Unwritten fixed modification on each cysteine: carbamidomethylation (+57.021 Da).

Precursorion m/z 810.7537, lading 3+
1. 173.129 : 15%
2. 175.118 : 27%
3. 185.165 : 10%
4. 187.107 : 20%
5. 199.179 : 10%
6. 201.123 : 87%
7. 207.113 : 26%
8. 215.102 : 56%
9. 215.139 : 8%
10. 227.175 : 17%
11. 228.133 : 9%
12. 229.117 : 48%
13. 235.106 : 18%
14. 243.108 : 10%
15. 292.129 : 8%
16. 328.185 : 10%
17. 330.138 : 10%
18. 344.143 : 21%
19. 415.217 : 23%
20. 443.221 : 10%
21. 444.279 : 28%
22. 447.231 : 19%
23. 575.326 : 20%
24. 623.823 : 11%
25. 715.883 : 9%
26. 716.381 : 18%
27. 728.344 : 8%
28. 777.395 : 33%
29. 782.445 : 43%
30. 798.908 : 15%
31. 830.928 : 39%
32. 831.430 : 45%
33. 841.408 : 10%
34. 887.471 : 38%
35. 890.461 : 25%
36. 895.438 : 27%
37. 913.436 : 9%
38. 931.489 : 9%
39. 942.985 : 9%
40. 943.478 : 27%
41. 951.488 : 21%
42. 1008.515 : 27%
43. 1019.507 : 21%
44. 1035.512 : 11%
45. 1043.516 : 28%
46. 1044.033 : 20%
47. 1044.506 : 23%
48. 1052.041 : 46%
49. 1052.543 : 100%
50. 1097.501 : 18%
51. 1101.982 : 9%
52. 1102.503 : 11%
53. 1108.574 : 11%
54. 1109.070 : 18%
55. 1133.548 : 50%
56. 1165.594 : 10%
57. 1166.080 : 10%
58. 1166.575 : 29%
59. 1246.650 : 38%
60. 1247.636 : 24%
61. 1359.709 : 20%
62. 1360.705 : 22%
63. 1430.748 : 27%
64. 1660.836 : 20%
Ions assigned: 173.129 [IS-CO internal], 187.107 [a2], 199.179 [LL-CO internal], 201.123 [IS internal], 215.102 [b2], 215.139 [LT internal], 227.175 [LL internal], 228.133 [LN internal], 229.117 [DI internal], 243.108 [NQ internal], 328.185 [b3], 330.138 [SNQ internal], 415.217 [b4], 443.221 [ISNQ internal], 447.231 [y3], 575.326 [y4], 623.823 [y10++], 715.883 [y12++], 777.395 [y6], 830.928 [y14++], 831.430 [y14++ isotope], 887.471 [y15++], 890.461 [y7], 942.985 [y16-NH3++], 951.488 [y16++], 1008.515 [y17++], 1019.507 [y8], 1043.516 [y18-NH3++], 1052.041 [y18++], 1052.543 [y18++ isotope], 1108.574 [y19++], 1109.070 [y19++ isotope], 1133.548 [y9], 1166.080 [y20++], 1166.575 [b11-H2O], 1246.650 [y10], 1359.709 [y11], 1360.705 [y11 isotope], 1430.748 [y12], 1660.836 [y14]
First choice: VDISNQLTEALLNELSDKNWK (high, 99%)
Modified residues: none | Elemental formula: C106H172N28O37 | Precursor error: -1.9 ppm | Explained intensity: 71% | Cleavages seen: 16 of 20 | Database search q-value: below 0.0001

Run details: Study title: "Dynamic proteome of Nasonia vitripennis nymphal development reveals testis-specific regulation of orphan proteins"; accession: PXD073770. The sample comes from Nasonia vitripennis. Protein cleavage by trypsin. Analysis was carried out on Q Exactive HF.